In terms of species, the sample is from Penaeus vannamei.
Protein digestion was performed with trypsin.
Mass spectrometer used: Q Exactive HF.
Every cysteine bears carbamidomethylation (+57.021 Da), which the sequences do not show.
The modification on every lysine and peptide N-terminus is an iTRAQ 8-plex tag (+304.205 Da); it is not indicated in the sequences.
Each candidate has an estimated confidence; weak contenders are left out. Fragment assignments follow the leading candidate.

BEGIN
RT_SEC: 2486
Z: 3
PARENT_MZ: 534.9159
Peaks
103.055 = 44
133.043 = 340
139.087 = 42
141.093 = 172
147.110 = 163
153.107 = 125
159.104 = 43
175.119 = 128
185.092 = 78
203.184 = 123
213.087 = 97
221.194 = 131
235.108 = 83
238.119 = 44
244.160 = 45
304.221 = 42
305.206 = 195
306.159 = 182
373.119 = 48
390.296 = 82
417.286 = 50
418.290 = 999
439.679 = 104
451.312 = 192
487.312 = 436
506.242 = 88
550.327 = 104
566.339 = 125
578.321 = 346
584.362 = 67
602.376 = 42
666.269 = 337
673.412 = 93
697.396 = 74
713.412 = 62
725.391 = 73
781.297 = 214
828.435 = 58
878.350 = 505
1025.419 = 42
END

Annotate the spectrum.
- 133.043: immonium C(cam)
- 175.119: y1
- 185.092: internal-PD-CO
- 213.087: internal-PD
- 306.159: y2
- 373.119: internal-PDC
- 439.679: y7++
- 506.242: y4
- 550.327: a2
- 578.321: b2
- 666.269: y5
- 697.396: a3
- 725.391: b3
- 781.297: y6
- 878.350: y7
- 1025.419: y8

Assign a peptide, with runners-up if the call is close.
LCFPDCAEMR
ID confidence: confident
Could also be: none close

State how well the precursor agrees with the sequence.
-3.0 ppm, based on a calculated m/z of 534.9175.

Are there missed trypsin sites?
No site was missed.

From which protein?
Obstructor F1 (A0A6S4IPH0), residues 23 to 32 (shared; other genes: 1).